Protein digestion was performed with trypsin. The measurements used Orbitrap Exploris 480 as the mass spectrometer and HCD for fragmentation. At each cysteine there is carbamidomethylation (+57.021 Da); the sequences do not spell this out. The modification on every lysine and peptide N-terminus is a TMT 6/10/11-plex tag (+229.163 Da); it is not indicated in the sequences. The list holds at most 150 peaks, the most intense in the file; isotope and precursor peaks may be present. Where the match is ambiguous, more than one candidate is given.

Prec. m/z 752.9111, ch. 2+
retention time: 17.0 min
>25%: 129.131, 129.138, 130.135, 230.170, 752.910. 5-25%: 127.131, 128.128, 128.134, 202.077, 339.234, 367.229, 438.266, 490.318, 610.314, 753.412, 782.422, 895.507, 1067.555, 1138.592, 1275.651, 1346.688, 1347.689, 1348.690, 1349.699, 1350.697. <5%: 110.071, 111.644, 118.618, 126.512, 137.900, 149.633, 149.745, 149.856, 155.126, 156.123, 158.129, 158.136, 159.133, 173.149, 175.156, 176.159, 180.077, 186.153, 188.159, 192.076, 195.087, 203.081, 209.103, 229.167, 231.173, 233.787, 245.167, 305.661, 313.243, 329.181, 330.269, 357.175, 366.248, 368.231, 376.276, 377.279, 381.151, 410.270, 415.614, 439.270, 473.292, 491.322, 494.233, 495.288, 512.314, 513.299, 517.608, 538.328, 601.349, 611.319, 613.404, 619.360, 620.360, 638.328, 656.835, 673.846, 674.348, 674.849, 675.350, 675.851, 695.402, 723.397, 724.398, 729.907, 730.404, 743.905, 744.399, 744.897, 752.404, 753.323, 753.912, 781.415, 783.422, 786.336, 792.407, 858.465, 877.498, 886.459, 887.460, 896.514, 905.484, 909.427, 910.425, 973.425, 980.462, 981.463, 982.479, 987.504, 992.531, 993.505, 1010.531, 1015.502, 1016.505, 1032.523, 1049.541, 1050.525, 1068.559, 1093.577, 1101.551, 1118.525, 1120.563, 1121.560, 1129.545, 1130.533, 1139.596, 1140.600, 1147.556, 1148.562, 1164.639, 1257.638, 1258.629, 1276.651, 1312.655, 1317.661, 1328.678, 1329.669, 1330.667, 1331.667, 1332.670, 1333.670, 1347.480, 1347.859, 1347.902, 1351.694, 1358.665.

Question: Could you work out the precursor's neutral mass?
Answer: 1503.808 Da [(m/z − 1.00728) × 2].

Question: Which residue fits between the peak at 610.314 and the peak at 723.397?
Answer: Taking the difference yields 113.083, in agreement with leucine or isoleucine (L/I), residue mass 113.084.

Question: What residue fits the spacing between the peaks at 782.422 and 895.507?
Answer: The spacing comes out at 113.085. That corresponds to leucine or isoleucine (L/I), residue mass 113.084.

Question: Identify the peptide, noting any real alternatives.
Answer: HAGDIYENK
Match confidence: 0.99

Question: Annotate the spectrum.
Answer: 110.071 -> Imm-H, 127.131 -> tag reporter, 128.128 -> tag reporter, 128.134 -> tag reporter, 129.131 -> tag reporter, 129.138 -> tag reporter, 130.135 -> tag reporter, 230.170 -> whole tag, 231.173 -> whole tag M+1, 305.661 -> b4++, 339.234 -> a1, 357.175 -> int. AGDI, 367.229 -> b1, 368.231 -> b1 M+1, 376.276 -> y1, 377.279 -> y1 M+1, 410.270 -> a2, 438.266 -> b2, 439.270 -> b2 M+1, 473.292 -> y2-NH3, 490.318 -> y2, 491.322 -> y2 M+1, 495.288 -> b3, 601.349 -> y3-H2O, 610.314 -> b4, 611.319 -> b4 M+1, 619.360 -> y3, 620.360 -> y3 M+1, 695.402 -> a5, 723.397 -> b5, 724.398 -> b5 M+1, 743.905 -> p-H2O++, 752.910 -> p++, 753.412 -> p++ M+1, 753.912 -> p++ M+2, 782.422 -> y4, 783.422 -> y4 M+1, 858.465 -> a6, 877.498 -> y5-H2O, 886.459 -> b6, 887.460 -> b6 M+1, 895.507 -> y5, 896.514 -> y5 M+1, 987.504 -> a7, 992.531 -> y6-H2O, 993.505 -> y6-NH3, 1010.531 -> y6, 1015.502 -> b7, 1016.505 -> b7 M+1, 1049.541 -> y7-H2O, 1050.525 -> y7-NH3, 1067.555 -> y7, 1068.559 -> y7 M+1, 1101.551 -> a8, 1121.560 -> y8-NH3, 1129.545 -> b8, 1138.592 -> y8, 1139.596 -> y8 M+1, 1140.600 -> y8 M+2

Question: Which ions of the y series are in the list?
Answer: y1, y2, y3, y4, y5, y6, y7 and y8.